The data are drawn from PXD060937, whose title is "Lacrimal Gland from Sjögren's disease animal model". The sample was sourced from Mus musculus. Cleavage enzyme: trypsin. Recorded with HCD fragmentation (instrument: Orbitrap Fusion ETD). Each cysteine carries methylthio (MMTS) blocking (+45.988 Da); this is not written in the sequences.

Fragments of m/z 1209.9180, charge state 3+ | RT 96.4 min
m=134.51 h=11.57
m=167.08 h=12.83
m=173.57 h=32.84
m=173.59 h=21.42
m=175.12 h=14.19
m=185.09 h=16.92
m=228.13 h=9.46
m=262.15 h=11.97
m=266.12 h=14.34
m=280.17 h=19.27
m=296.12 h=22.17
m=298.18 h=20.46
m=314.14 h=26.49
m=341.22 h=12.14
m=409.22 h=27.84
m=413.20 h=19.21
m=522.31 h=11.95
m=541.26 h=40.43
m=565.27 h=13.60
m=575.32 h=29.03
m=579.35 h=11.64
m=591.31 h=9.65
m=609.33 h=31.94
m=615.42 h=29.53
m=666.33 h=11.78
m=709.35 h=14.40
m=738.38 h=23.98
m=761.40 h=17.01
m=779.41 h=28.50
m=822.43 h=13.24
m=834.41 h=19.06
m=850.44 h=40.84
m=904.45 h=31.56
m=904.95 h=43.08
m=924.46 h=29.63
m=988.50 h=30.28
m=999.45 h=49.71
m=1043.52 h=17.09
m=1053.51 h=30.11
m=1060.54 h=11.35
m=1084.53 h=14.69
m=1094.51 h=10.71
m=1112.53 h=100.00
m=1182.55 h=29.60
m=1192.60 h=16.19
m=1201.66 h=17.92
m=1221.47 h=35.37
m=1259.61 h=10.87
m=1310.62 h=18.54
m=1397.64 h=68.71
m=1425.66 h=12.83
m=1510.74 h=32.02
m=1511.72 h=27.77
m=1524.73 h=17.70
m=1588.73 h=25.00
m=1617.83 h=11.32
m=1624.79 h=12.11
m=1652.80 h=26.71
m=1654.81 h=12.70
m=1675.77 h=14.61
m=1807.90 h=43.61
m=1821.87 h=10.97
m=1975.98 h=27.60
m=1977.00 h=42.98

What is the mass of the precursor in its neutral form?
3626.732 Da, i.e. (m/z − 1.00728) × 3.

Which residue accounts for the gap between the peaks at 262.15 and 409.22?
For a gap of 147.07, the match is phenylalanine (F), with residue mass 147.07.

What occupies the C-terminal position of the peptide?
R (arginine).

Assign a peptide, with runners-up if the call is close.
GHALGETLACLPSEVQPAPSLLSQEEWESLFSR - 99%

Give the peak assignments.
ion	m/z
internal PS-H2O	167.08
y1	175.12
internal PS	185.09
internal VQ	228.13
y2	262.15
b3	266.12
internal LPS-H2O	280.17
internal PSE-H2O	296.12
internal LPS	298.18
internal PSE	314.14
y3	409.22
internal PSEV	413.20
y4	522.31
internal PSEVQ	541.26
b6	565.27
internal PAPSLL	579.35
y5	609.33
b7	666.33
y6	738.38
b8-H2O	761.40
b8	779.41
b9	850.44
y15++	904.45
y15++ isotope	904.95
y7	924.46
y17++	988.50
b10	999.45
y18-H2O++	1043.52
y8	1053.51
a11	1084.53
b11-H2O	1094.51
b11	1112.53
y9	1182.55
y10	1310.62
y11	1397.64
b14	1425.66
y12	1510.74
b15	1524.73
a16	1624.79
b16	1652.80
y15	1807.90
y17	1975.98
y17 isotope	1977.00

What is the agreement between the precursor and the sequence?
That is an error of -1.7 ppm, since the calculated m/z is 1209.9201.

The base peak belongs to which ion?
The peak at m/z 1112.53 is assigned to b11, which represents the first 11 residues (GHALGETLACL), charge 1+.